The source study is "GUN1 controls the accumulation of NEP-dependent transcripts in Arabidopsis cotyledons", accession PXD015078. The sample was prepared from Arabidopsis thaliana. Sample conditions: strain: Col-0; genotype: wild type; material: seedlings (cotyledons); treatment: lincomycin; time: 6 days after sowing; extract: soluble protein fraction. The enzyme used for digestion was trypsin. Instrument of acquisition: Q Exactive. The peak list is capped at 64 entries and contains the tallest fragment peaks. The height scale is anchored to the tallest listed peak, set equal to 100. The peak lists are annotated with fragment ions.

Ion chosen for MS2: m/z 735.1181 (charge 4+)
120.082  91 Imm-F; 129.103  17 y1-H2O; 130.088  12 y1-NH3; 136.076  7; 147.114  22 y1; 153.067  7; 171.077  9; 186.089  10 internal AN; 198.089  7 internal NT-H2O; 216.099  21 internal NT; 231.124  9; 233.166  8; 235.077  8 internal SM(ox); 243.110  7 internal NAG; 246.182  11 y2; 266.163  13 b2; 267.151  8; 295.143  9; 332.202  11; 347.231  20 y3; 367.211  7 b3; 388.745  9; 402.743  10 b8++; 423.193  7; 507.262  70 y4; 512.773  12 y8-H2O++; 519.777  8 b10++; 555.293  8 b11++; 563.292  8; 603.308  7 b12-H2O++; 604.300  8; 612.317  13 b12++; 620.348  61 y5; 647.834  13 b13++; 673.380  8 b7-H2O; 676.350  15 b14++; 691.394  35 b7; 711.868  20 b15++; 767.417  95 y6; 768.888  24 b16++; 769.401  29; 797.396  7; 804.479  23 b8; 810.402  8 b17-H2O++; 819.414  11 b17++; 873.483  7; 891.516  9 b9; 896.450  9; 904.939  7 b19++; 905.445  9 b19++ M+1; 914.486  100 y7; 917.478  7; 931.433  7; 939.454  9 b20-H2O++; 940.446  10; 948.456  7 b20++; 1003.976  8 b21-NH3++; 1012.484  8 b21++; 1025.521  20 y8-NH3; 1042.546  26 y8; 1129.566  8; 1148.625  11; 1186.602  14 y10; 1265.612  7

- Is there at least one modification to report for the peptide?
  Yes. Present: oxidation on M10 and carbamidomethylation on C25.

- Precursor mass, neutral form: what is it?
  2936.443 Da [(m/z − 1.00728) × 4].

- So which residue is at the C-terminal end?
  It is lysine (K).

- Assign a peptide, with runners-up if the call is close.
  KHTGPGILSM(ox)ANAGANTNGSQFFIC(cam)TVK
Posterior probability: 99%